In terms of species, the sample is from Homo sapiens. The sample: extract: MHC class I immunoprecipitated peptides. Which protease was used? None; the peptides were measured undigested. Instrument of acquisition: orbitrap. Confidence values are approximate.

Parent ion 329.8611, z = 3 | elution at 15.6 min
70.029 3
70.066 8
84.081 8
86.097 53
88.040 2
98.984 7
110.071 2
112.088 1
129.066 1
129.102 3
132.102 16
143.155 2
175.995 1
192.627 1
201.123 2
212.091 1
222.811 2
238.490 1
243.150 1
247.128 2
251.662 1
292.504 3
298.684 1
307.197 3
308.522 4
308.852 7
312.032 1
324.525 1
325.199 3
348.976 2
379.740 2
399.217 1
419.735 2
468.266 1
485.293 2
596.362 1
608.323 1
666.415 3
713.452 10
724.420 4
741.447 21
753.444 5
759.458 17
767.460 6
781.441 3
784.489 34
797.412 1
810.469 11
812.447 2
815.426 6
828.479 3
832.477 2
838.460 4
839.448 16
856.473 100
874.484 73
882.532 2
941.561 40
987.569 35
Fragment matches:
* 132.102 = y1+ +L
* 247.128 = y2+ +D
* 192.627 = b3++ +RAR
* 485.293 = b4+ +T
* 243.150 = b4++
* 307.197 = b5++ +K
* 741.447 = b7+ +AG
* 856.473 = b8+ +D
* 468.266 = b4-NH3+
* 596.362 = b5-NH3+
* 298.684 = b5-NH3++
* 666.415 = b6-H2O+
* 724.420 = b7-NH3+
* 838.460 = b8-H2O+
* 839.448 = b8-NH3+
* 419.735 = b8-H2O++
* 713.452 = a7+
* 828.479 = a8+
* 987.569 = prec+
* 129.066 = internal AG
* 84.081 = imm. K-NH3
* 86.097 = imm. L/I
* 88.040 = imm. D
* 112.088 = imm. R-NH3
Proposed peptide: RARTKAGDL
Conf.: confident, 98%
Mods: none
Elemental formula: C40H74N16O13
Bond coverage: 5 of 8
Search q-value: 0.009
Taxon: Homo sapiens
Neutral mass: 986.561 Da